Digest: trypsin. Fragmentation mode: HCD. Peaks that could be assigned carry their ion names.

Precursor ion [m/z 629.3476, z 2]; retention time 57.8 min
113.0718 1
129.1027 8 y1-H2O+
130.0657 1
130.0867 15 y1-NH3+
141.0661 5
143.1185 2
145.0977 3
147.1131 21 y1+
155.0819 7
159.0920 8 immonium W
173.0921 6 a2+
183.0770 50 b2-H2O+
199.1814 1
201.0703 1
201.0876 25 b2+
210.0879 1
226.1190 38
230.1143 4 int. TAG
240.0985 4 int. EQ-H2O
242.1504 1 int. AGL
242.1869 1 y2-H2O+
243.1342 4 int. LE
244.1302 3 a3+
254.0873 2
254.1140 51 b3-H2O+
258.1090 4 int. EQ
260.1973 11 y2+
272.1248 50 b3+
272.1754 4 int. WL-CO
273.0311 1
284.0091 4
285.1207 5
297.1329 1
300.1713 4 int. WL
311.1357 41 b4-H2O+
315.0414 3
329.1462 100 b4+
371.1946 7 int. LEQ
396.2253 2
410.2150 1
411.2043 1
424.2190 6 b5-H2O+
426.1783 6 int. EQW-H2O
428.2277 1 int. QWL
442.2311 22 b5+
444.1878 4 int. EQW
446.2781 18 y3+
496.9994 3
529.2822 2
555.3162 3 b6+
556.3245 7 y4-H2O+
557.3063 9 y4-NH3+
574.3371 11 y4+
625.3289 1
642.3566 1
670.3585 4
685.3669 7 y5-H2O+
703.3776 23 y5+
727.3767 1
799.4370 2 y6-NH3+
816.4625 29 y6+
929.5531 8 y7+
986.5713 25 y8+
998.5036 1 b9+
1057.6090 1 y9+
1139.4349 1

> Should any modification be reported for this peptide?
Modified: yes (acetylation on the N-terminus).

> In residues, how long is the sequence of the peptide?
11 residues long.

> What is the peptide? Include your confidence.
1. [+42.0106]-GTAGLLEQWLK - very high, 99%

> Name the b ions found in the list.
b2, b3, b4, b5, b6 and b9.

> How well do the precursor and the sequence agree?
The expected m/z is 629.3455, making the error +3.3 ppm.